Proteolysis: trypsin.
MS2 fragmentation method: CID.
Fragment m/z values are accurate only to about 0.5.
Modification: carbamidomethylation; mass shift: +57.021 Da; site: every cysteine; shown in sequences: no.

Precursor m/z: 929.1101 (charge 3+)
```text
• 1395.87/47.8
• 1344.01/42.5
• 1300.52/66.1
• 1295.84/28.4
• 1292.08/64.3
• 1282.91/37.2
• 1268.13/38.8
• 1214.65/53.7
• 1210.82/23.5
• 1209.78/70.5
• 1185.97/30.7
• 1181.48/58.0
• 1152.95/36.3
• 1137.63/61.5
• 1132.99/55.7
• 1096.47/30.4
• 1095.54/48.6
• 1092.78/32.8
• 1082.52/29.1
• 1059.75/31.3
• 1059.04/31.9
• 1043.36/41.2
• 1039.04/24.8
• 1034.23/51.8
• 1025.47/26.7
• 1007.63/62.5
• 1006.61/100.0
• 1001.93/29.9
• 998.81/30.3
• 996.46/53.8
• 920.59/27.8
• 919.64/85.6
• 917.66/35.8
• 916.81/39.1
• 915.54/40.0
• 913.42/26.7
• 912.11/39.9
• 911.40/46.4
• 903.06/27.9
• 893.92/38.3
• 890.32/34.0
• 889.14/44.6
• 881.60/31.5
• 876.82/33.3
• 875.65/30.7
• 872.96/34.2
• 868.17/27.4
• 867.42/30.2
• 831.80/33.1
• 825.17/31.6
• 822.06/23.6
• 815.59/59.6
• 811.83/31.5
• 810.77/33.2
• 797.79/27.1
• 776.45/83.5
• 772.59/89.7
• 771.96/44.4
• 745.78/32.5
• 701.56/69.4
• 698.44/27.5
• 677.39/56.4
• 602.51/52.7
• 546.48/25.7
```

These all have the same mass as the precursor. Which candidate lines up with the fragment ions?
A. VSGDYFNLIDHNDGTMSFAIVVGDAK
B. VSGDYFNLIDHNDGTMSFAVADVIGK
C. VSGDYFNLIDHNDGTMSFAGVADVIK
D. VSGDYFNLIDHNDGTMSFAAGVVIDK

VSGDYFNLIDHNDGTMSFAVADVIGK, choice B. Series b and y, matched ions: 18 for A, 21 for B, 18 for C and 18 for D.

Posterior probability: 99%
Labelled peaks:
602.51 y6
701.56 y7
772.59 y8
919.64 y9
1006.61 y10
1137.63 y11
1295.84 y13
831.80 y16^2
889.14 y17^2
1001.93 y19^2
1059.04 y20^2
1132.99 y21^2
1300.52 y24^2
867.42 y24^3
1344.01 y25^2
825.17 b15^2
1043.36 b19^2
1092.78 b20^2
1185.97 b22^2
1292.08 b24^2
920.59 y9 iso1